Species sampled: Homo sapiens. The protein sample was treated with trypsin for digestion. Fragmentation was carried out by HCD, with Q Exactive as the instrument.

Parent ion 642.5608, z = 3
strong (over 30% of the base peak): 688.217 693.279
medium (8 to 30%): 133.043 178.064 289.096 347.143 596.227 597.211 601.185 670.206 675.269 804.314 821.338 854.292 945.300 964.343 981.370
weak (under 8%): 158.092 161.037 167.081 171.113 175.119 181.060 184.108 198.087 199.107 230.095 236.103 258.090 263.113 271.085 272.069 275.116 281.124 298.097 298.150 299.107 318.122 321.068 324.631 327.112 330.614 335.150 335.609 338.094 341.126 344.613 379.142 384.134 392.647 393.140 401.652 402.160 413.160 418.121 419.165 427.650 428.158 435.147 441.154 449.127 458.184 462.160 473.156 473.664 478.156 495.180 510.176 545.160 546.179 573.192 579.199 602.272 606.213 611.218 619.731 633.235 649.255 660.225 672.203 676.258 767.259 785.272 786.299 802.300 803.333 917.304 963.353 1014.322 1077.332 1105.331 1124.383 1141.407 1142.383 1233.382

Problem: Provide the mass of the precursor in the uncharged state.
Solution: 1924.661 Da, i.e. (m/z − 1.00728) × 3.

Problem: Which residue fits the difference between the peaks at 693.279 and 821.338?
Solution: With a residue mass of 128.059, glutamine (Q) matches the gap of 128.059.

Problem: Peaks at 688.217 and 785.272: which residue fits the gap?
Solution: The peaks are 97.055 apart, matching proline (P) with residue mass 97.053.

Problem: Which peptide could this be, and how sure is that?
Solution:
  [+42.0106]-THC[+57.0215]C[+57.0215]SPC[+57.0215]C[+57.0215]QPTC[+57.0215]C[+57.0215]R (99%)

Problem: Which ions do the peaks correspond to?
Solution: 133.043 immonium C(cam), 158.092 y1-NH3, 171.113 int(PT-CO), 175.119 y1, 199.107 int(PT), 230.095 int(PC[+57.0215]-CO), 258.090 int(PC[+57.0215]), 263.113 b2-H2O, 281.124 b2, 289.096 int(C[+57.0215]Q), 298.097 int(HC[+57.0215]), 318.122 y2-NH3, 321.068 int(C[+57.0215]C[+57.0215]), 335.150 y2, 335.609 b5-H2O 2+, 344.613 b5 2+, 347.143 y5 2+, 384.134 b6-H2O 2+, 393.140 b6 2+, 413.160 a3, 418.121 int(PC[+57.0215]C[+57.0215]), 441.154 b3, 449.127 int(C[+57.0215]C[+57.0215]Q), 473.156 b7 2+, 478.156 y3-NH3, 495.180 y3, 545.160 int(HC[+57.0215]C[+57.0215]S), 546.179 int(PC[+57.0215]C[+57.0215]Q), 573.192 a4, 579.199 y4-NH3, 596.227 y4, 601.185 b4, 611.218 y9-NH3 2+, 619.731 y9 2+, 660.225 a5, 670.206 b5-H2O, 675.269 y5-H2O, 676.258 y5-NH3, 688.217 b5, 693.279 y5, 767.259 b6-H2O, 785.272 b6, 803.333 y6-H2O, 804.314 y6-NH3, 821.338 y6, 917.304 a7, 945.300 b7, 963.353 y7-H2O, 964.343 y7-NH3, 981.370 y7, 1077.332 a8, 1105.331 b8, 1124.383 y8-NH3, 1141.407 y8, 1233.382 b9

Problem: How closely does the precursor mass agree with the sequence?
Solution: The error is +2.1 ppm, given a calculated m/z of 642.5595.

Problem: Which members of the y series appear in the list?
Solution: y1, y2, y3, y4, y5, y6, y7, y8 and y9.